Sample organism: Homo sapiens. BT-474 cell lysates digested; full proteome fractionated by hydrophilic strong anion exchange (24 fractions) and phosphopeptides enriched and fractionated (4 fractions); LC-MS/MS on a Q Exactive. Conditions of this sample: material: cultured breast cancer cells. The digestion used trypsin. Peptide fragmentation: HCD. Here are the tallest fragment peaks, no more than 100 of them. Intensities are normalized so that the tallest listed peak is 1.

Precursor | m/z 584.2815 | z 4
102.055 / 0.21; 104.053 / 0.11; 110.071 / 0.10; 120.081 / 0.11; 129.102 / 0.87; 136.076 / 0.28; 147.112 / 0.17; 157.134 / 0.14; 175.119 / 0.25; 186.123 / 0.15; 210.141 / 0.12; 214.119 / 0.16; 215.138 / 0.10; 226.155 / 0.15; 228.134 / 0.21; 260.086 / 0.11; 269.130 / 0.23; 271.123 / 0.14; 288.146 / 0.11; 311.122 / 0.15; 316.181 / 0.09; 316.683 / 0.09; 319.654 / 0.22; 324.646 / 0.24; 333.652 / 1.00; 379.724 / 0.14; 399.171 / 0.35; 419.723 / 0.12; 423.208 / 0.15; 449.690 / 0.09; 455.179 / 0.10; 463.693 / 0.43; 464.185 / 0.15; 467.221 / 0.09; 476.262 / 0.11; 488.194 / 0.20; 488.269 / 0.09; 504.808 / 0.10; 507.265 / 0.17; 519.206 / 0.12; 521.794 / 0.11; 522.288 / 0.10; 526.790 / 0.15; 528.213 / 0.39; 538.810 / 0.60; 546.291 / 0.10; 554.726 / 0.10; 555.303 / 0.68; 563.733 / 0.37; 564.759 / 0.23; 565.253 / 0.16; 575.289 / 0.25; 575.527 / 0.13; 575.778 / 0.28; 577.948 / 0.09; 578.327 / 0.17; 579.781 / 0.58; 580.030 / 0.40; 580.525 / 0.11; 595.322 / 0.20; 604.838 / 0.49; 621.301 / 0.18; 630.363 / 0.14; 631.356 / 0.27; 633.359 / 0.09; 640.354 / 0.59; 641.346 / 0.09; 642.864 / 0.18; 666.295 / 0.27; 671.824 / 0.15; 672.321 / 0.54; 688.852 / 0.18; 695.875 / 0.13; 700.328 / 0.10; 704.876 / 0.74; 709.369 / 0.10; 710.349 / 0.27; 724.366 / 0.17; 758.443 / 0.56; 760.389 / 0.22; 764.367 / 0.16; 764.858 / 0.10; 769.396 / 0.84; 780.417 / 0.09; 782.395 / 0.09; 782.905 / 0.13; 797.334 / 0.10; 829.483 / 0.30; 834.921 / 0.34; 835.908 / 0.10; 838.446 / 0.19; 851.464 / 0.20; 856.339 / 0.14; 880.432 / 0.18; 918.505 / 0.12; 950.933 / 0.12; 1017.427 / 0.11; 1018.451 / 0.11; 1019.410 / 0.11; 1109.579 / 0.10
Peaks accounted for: 102.055: a1, 104.053: imm M, 110.071: imm H, 136.076: imm Y, 175.119: y1, 215.138: TI internal, 228.134: AVG internal, 269.130: b4(2+), 324.646: b5-18(2+), 333.652: b5(2+), 399.171: b6(2+), 419.723: y6(2+), 423.208: b3, 455.179: b7-17(2+), 463.693: b7(2+), 467.221: y3, 476.262: y7(2+), 519.206: b8-18(2+), 526.790: y8(2+), 528.213: b8(2+), 546.291: y9-18(2+), 554.726: b9-18(2+), 555.303: y9(2+), 563.733: b9(2+), 579.781: p-18(4+), 580.030: p-17(4+), 595.322: y4, 604.838: y10(2+), 631.356: y11-18(2+), 640.354: y11(2+), 666.295: b5, 695.875: y12-18(2+), 704.876: y12(2+), 710.349: y5, 760.389: y13-18(2+), 769.396: y13(2+), 797.334: b6, 834.921: y14(2+), 838.446: y6, 1109.579: y9
Best candidate: ERHNEMEEAVGTIKDKYER
Reliability: 99%
Modifications: none | Calculated monoisotopic mass: 2333.1070 Da | Matched intensity: 53% | Source protein: Serine/threonine-protein kinase MRCK beta (CDC42BPB, Q9Y5S2) | Protein positions: 746-764 | Measured neutral mass: 2333.097 Da